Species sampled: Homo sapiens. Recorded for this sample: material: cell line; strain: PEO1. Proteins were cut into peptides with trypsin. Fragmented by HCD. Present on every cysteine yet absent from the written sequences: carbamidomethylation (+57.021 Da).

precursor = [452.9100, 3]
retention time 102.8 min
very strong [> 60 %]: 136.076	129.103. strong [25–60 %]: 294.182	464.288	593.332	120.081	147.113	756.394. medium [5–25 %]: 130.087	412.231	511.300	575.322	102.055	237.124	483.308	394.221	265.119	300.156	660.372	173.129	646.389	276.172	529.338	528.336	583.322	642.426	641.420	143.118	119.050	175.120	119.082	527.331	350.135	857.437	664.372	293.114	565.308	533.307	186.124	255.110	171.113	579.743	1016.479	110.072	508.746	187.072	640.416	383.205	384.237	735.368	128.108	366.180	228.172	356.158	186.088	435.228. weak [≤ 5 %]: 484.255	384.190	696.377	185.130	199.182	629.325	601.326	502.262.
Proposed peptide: VKNGTTYEGIFK
Probability: 0.99
Not ruled out: nothing close
Calculated mass: 1355.7085 Da
Error: -0.3 ppm
Bond coverage: 8 of 11
Protein match: Ataxin-2-like protein (ATXN2L, Q8WWM7)
Precursor neutral mass: 1355.708 Da
Stretches of unproven order: N3-T5, G9-I10
Annotated peaks:
102.055: imm(E)
120.081: imm(F)
129.103: y1-18
130.087: y1-17
136.076: imm(Y)
143.118: int. GI-28
147.113: y1
171.113: int. GI
187.072: int. EG
228.172: b2
237.124: int. TY-28
265.119: int. TY
276.172: y2-18
293.114: int. YE
294.182: y2
300.156: int. EGI
350.135: int. YEG
464.288: y4
575.322: y5-18
583.322: b6-18
593.332: y5
601.326: b6
629.325: y11(2+)
756.394: y6
857.437: y7